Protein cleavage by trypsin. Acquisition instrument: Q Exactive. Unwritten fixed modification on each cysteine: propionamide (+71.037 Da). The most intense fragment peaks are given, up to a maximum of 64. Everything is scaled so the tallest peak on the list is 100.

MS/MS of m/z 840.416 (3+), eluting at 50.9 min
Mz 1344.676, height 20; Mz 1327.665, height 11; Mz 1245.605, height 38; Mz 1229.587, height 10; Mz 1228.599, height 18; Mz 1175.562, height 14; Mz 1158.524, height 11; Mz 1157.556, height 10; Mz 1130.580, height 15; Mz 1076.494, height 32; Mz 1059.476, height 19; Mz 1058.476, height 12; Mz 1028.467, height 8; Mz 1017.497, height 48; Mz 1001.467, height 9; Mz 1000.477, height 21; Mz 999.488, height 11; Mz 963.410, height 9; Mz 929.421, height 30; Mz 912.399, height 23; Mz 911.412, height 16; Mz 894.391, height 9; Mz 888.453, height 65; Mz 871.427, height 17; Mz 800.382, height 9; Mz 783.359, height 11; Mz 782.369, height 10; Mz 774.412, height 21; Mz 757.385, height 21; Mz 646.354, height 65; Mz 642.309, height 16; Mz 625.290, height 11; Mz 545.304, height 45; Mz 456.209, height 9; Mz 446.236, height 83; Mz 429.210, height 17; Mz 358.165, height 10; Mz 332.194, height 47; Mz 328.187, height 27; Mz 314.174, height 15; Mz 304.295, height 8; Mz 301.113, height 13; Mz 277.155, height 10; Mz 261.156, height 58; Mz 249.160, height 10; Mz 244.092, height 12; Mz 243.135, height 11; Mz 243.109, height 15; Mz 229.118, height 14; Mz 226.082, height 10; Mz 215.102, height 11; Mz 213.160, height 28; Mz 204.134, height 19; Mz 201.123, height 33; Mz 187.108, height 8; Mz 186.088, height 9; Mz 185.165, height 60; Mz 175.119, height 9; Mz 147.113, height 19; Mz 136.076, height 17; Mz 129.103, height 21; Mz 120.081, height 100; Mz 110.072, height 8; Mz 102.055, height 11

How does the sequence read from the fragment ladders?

The precursor ion (m/z 840.416, charge 3+) has a neutral mass of 2518.226 Da.

y ions in order from the C-terminus, measured from water plus a proton (19.018):
y1 147.113: +128.095 = K
y2 204.134: +57.021 = G
y3 261.156: +57.022 = G
y4 332.194: +71.038 = A
y5 446.236: +114.042 = N
y6 545.304: +99.068 = V
y7 646.354: +101.050 = T
y8 774.412: +128.058 = Q
y9 888.453: +114.041 = N
y10 1017.497: +129.044 = E
y11 1130.580: +113.083 = L/I
y12 1245.605: +115.025 = D
y13 1344.676: +99.071 = V
MH+ minus the last y ion: 1174.56 = a stretch of undetermined residues

We read the b series from the N-terminus, starting from a proton (1.007):
b2 213.160: +212.153 = a gap (could be L/I + V, in either order)
b3 328.187: +115.027 = D
b? 642.309: +314.122 = a gap (could be Q + W, in either order)
b? 800.382: +158.073 = a gap (could be A + S, or G + T, in either order)
b? 929.421: +129.039 = E
b? 1076.494: +147.073 = F
b? 1175.562: +99.068 = V

These singly charged ions give only part of the sequence: [gap 212.153]D[gap 314.122][gap 158.073]EFVVDLENQTVNAGGK. L is written for L/I.

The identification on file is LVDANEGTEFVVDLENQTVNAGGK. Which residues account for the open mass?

- LV: calculated 212.152, observed 212.153
- ANE: calculated 314.123, observed 314.122
- GT: calculated 158.069, observed 158.073
Whole peptide: calculated 2518.219 Da, measured 2518.226.

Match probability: 99%
Peak assignments:
m/z 102.055: immonium E
m/z 120.081: immonium F
m/z 129.103: y1-18
m/z 147.113: y1
m/z 185.165: a2
m/z 186.088: internal AN
m/z 187.108: y2-17
m/z 201.123: internal TV
m/z 204.134: y2
m/z 213.160: b2
m/z 215.102: internal VD
m/z 226.082: internal NE-18
m/z 229.118: internal DL
m/z 243.109: internal NQ
m/z 243.135: internal LE
m/z 244.092: internal NE
m/z 261.156: y3
m/z 301.113: internal DAN
m/z 314.174: internal VVD
m/z 328.187: b3
m/z 332.194: y4
m/z 429.210: y5-17
m/z 446.236: y5
m/z 545.304: y6
m/z 642.309: b6
m/z 646.354: y7
m/z 757.385: y8-17
m/z 774.412: y8
m/z 782.369: b8-18
m/z 783.359: b8-17
m/z 800.382: b8
m/z 871.427: y9-17
m/z 888.453: y9
m/z 911.412: b9-18
m/z 912.399: b9-17
m/z 929.421: b9
m/z 999.488: y10-18
m/z 1000.477: y10-17
m/z 1017.497: y10
m/z 1058.476: b10-18
m/z 1076.494: b10
m/z 1130.580: y11
m/z 1157.556: b11-18
m/z 1158.524: b11-17
m/z 1175.562: b11
m/z 1245.605: y12
m/z 1344.676: y13